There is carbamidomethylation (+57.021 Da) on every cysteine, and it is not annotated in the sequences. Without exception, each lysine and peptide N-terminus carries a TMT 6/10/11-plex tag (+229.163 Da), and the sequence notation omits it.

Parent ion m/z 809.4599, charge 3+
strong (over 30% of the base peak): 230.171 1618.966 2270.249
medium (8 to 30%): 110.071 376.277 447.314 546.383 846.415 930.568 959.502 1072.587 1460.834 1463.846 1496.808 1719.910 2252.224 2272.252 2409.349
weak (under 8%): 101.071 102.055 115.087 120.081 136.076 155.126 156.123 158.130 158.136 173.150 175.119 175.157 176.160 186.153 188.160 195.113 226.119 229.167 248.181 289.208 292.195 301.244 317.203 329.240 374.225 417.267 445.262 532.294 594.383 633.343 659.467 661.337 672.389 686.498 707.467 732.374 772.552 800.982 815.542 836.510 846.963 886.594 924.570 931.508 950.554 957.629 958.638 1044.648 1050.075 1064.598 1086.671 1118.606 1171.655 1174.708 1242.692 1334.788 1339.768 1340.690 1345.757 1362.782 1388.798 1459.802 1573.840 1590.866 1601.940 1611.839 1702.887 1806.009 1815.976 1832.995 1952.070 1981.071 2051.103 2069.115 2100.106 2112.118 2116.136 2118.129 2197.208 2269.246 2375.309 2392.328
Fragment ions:
376.28,y1
447.31,y2
594.38,y3
707.47,y4
836.51,y5
950.55,y6
1064.60,y7
1496.81,y10
1611.84,y11
329.24,b1
686.50,b2
815.54,b3
930.57,b4
1086.67,b5
1362.78,b7
1590.87,b9
1719.91,b10
1833.00,b11
2051.10,b13
1345.76,b7-NH3
1459.80,b8-NH3
1573.84,b9-NH3
1702.89,b10-NH3
1815.98,b11-NH3
301.24,a1
1334.79,a7
102.06,imm. E
120.08,imm. F
230.17,tag ion
Rank 1: VKEDRFENNELFAK (0.99)
Molecular formula: C101[13C]12H179N24[15N]3O31 | Theoretical neutral mass: 2425.3574 Da | Intensity explained: 32% | Bond coverage: 12 of 13 | Source protein: Protein diaphanous homolog 1 (DIAPH1, O60610) | Protein positions: 801-814 | Taxon: Homo sapiens | Order not fixed by the main ion series: F6-E7

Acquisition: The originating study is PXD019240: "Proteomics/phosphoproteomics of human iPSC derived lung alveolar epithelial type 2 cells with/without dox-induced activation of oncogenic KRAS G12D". Organism of origin: Homo sapiens. Conditions of this sample: strain: iPSC line with NKX2-1 GFP and SFTPC tdTomato reporters; material: iPSC-derived alveolar epithelial type 2 cells; genotype: doxycycline-inducible KRAS G12D in AAVS1; extract: whole proteome; tmt mix: doxycycline vs vehicle. The proteins underwent trypsin digestion. The instrument in this experiment was Q Exactive HF-X. The software merged each recognised isotope cluster into one peak at charge 1.